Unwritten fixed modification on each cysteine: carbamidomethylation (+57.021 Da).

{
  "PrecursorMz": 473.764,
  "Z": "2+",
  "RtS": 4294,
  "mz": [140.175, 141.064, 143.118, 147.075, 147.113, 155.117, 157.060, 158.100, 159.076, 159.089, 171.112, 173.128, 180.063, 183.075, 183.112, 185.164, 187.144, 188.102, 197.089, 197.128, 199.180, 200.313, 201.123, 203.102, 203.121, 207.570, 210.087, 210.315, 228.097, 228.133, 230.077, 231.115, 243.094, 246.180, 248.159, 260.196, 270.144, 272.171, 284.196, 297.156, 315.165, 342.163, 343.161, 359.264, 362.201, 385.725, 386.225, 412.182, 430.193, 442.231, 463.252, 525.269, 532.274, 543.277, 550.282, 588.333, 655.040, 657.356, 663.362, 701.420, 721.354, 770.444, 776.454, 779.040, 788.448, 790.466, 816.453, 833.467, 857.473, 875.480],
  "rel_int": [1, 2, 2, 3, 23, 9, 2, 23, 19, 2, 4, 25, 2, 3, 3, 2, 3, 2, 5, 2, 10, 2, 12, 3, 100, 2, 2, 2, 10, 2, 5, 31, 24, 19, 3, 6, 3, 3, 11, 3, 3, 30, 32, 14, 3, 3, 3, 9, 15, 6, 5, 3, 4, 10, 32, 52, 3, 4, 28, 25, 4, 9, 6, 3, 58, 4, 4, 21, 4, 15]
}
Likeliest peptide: ASSLNDLVK (99%)
Modifications: none; Formula: C40H71N11O15; Explained intensity: 39%; Bonds covered: 7 of 8; Species: Bdellovibrio bacteriovorus; Measured neutral mass: 945.513 Da; Residues whose order the peaks leave open: N5-D6
Explained peaks: y1 = 147.113; y2 = 246.180; y3 = 359.264; y5 = 588.333; y6 = 701.420; y7 = 788.448; y8 = 875.480; b2 = 159.076; y7-H2O = 770.444; y7-H2O^2 = 385.725; y8-H2O = 857.473; b2-H2O = 141.064; b3-H2O = 228.097; int. SLN-H2O = 297.156; int. SLN = 315.165; int. LND = 343.161; int. SLND = 430.193; int. NDLV = 442.231
Likely also present: LGLLSTNTK (2+, m/z 473.78): b2 = 171.112; y2 = 248.159; b3 = 284.196; y3 = 362.201; y4 = 463.252; y5 = 550.282; y6 = 663.362; y7 = 776.454; y8 = 833.467

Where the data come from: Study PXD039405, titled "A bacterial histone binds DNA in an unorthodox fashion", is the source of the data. Experimental condition: organism: Bdellovibrio bacteriovorus; material: cells; extract: whole cell extract; method: Q Exactive, HCD, 120 min gradient. Protease used: trypsin. Fragmentation: HCD.